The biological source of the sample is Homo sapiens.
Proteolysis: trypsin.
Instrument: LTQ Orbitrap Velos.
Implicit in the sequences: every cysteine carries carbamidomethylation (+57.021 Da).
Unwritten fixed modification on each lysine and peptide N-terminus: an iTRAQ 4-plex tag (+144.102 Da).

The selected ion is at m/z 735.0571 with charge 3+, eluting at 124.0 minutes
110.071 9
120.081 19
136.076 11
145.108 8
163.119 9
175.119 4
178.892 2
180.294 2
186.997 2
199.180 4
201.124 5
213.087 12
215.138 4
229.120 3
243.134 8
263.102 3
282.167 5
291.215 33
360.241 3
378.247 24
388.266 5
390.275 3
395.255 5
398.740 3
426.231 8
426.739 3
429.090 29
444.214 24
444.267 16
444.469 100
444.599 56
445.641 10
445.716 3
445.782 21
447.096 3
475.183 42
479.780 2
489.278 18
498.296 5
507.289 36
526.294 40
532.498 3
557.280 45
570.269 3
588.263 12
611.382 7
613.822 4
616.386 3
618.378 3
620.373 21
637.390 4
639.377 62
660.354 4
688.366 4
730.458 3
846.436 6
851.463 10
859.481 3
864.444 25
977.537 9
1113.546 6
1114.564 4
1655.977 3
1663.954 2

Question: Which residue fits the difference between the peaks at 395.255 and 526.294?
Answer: The spacing of 131.039 matches methionine (M), whose residue mass is 131.040.

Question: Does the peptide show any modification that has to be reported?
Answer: No, there is none to report.

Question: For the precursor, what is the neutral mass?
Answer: 2202.149 Da = 3 × (m/z − 1.00728).

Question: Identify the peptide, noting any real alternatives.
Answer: HLMLPDFDLLEDIESK - 99%

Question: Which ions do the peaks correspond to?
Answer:
* 291.215 = y1+ +K
* 378.247 = y2+ +S
* 507.289 = y3+ +E
* 620.373 = y4+ +I
* 864.444 = y6+ +ED
* 977.537 = y7+ +L
* 282.167 = b1+ +H
* 395.255 = b2+ +L
* 526.294 = b3+ +M
* 639.377 = b4+ +L
* 851.463 = b6+ +PD
* 426.231 = b6++
* 1113.546 = b8+ +FD
* 557.280 = b8++
* 613.822 = b9++ +L
* 489.278 = y3-H2O+
* 846.436 = y6-H2O+
* 498.296 = a3+
* 611.382 = a4+
* 201.124 = int DL-CO
* 213.087 = int PD
* 215.138 = int LE-CO
* 229.120 = int DL
* 243.134 = int LE
* 263.102 = int DF
* 475.183 = int PDFD
* 588.263 = int PDFDL
* 110.071 = imm. H
* 120.081 = imm. F
* 145.108 = cleaved tag